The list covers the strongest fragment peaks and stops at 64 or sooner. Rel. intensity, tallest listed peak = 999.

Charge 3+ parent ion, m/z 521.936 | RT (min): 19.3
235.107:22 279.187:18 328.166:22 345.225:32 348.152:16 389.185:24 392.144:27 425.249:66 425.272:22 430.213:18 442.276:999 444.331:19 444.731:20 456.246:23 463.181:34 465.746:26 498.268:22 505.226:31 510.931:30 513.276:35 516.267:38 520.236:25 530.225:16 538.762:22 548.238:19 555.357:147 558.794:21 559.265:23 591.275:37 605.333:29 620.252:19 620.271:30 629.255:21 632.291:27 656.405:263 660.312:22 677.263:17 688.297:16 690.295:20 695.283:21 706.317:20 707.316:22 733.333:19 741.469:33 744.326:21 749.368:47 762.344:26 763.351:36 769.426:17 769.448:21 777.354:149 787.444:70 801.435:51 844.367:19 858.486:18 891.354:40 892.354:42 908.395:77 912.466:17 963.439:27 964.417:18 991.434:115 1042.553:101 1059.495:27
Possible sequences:
#1 WKDFEAMTLPVAR (prob. 99%)
Elemental formula: C72H110N18O19S | Explained intensity: 69% | From protein: Adenylate kinase (adk, B2UQN1) | Organism: Akkermansia muciniphila
Peak labels:
235.107 22 ?
279.187 18 ?
328.166 22 ?
345.225 32 y3
348.152 16 int. FEA
389.185 24 b6++
392.144 27 int. DFE
425.249 66 y4-NH3
425.272 22 ?
430.213 18 b3
442.276 999 y4
444.331 19 ?
444.731 20 ?
456.246 23 ?
463.181 34 int. DFEA
465.746 26 ?
498.268 22 ?
505.226 31 b8++
510.931 30 ?
513.276 35 ?
516.267 38 p-NH3+++
520.236 25 int. KDFE
530.225 16 ?
538.762 22 ?
548.238 19 ?
555.357 147 y5
558.794 21 y10-H2O++
559.265 23 b4-H2O
591.275 37 ?
605.333 29 ?
620.252 19 ?
620.271 30 ?
629.255 21 ?
632.291 27 ?
656.405 263 y6
660.312 22 ?
677.263 17 ?
688.297 16 b5-H2O
690.295 20 ?
695.283 21 ?
706.317 20 b5
707.316 22 ?
733.333 19 ?
741.469 33 ?
744.326 21 ?
749.368 47 ?
762.344 26 ?
763.351 36 ?
769.426 17 ?
769.448 21 y7-H2O
777.354 149 b6
787.444 70 y7
801.435 51 ?
844.367 19 ?
858.486 18 y8
891.354 40 b7-NH3
892.354 42 b7-NH3 isotope
908.395 77 b7
912.466 17 ?
963.439 27 ?
964.417 18 ?
991.434 115 b8-H2O
1042.553 101 ?
1059.495 27 ?

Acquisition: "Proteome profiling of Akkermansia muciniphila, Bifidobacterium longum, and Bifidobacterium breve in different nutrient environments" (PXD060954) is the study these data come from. The sample was obtained from Akkermansia muciniphila ATCC BAA-835. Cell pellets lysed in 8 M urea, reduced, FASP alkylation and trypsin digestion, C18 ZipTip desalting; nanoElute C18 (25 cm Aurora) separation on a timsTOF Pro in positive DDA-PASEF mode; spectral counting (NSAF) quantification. Digestion was done with trypsin. Spectrometer: timsTOF Pro.